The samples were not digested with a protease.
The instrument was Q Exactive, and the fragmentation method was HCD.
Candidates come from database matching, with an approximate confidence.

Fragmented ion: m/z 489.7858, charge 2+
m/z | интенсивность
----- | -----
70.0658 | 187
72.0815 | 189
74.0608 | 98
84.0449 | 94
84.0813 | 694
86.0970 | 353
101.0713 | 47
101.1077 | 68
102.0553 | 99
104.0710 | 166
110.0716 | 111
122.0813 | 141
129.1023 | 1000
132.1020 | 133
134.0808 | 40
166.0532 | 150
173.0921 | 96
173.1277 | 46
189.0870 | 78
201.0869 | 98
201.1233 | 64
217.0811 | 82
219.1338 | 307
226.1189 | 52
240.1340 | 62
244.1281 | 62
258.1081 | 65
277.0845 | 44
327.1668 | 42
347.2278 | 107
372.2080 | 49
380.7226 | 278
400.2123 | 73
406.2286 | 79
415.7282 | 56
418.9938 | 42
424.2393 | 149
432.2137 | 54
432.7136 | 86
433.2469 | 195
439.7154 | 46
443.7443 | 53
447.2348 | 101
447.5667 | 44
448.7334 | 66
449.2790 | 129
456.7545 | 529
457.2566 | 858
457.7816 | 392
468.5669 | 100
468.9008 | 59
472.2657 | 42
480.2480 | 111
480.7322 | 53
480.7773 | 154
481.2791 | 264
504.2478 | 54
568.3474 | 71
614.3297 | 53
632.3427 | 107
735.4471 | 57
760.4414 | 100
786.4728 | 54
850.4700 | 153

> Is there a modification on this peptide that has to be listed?
Affirmative: oxidation on M3.

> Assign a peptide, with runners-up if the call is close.
KDM[Oxidation]KIKSL - 99%

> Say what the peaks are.
84.0813 (imm K-NH3), 86.0970 (imm L/I), 219.1338 (y2), 380.7226 (b6^2), 480.7773 (precursor-H2O^2), 850.4700 (y7), 424.2393 (b7^2), 132.1020 (y1), 632.3427 (b5), 347.2278 (y3), 760.4414 (b6), 568.3474 (b5-CH4SO), 101.1077 (a1), 201.1233 (y2-H2O), 244.1281 (b2), 735.4471 (y6), 415.7282 (b7-NH3^2), 504.2478 (int DM[Oxidation]KI), 786.4728 (y7-CH4SO), 614.3297 (b5-H2O), 226.1189 (b2-H2O), 372.2080 (b6-NH3^2), 327.1668 (b3-CH4SO)

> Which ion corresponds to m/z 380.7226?
It is b6^2 at m/z 380.7226: the first 6 residues (KDMKIK), charge 2+.

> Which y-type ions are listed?
y1, y2, y3, y6 and y7.

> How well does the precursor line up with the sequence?
With a calculated m/z of 489.7863, the error comes to -0.9 ppm.